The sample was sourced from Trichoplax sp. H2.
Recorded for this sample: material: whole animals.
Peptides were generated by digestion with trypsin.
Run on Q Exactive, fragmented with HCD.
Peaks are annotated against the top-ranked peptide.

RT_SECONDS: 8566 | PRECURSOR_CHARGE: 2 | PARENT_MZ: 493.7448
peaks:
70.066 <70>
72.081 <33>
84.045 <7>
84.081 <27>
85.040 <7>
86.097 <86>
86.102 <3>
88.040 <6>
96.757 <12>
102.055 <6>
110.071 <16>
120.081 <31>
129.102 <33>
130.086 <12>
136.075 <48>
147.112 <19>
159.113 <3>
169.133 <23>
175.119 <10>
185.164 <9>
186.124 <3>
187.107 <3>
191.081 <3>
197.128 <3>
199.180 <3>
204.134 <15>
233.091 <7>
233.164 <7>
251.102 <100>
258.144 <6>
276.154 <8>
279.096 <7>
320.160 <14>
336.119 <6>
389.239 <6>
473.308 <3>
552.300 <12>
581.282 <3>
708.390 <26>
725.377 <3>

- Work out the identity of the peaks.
  251.102	a2
86.097	imm. L/I
136.075	imm. Y
72.081	imm. V
129.102	y1-H2O
84.081	imm. K-NH3
708.390	y6
147.112	y1
320.160	int. YGV
552.300	y4
130.086	y1-NH3
276.154	y2
279.096	b2
84.045	imm. E-H2O
88.040	a1
258.144	y2-H2O
336.119	b3
102.055	imm. E
389.239	y3

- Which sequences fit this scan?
  DYGVYLEK (confident, 99%)

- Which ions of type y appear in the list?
  y1, y2, y3, y4 and y6.

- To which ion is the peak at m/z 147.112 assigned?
  That peak, m/z 147.112, is y1: the last residue (K), charge 1+.

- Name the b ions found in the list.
  b2 and b3.